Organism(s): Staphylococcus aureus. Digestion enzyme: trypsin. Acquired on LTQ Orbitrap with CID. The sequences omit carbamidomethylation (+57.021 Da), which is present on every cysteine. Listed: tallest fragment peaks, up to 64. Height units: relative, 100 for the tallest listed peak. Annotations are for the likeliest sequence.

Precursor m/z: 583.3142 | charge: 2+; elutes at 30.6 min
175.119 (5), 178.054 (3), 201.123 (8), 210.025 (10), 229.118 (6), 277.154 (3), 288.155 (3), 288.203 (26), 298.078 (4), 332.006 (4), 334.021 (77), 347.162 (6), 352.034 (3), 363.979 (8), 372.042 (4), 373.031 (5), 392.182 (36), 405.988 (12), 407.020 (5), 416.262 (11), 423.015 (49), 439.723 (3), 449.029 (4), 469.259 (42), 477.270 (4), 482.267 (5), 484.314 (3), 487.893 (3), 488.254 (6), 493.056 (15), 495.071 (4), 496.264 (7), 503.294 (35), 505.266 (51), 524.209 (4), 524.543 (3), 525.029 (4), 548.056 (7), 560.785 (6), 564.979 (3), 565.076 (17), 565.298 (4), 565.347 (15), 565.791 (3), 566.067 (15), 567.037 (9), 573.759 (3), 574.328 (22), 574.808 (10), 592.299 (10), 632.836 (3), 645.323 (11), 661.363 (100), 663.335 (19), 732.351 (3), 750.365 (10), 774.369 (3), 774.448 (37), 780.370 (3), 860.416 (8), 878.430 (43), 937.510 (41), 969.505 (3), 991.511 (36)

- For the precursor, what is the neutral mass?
  It is 1164.614 Da, since (m/z − 1.00728) × 2 gives that value.

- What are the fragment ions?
  175.12 y(1); 201.12 a(2); 229.12 b(2); 277.15 int. IY; 288.20 y(2); 392.18 b(3); 416.26 y(3); 469.26 y(8)(2+); 477.27 a(4); 503.29 y(4); 505.27 b(4); 574.33 y(5); 592.30 b(5); 645.32 b(6)-H2O; 661.36 y(6); 663.34 b(6); 732.35 b(7)-H2O; 750.37 b(7); 774.45 y(7); 860.42 b(8)-H2O; 878.43 b(8); 937.51 y(8); 991.51 b(9)

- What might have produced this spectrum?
    DIYISASQIR | 0.99

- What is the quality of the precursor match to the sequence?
  We calculate m/z 583.3142, so the error is 0.0 ppm.

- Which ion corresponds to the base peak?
  Peak at m/z 661.363, assigned y(6): the last 6 residues (SASQIR), charge 1+.

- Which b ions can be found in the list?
  b2, b3, b4, b5, b6, b7, b8 and b9.

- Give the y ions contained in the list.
  y1, y2, y3, y4, y5, y6, y7 and y8.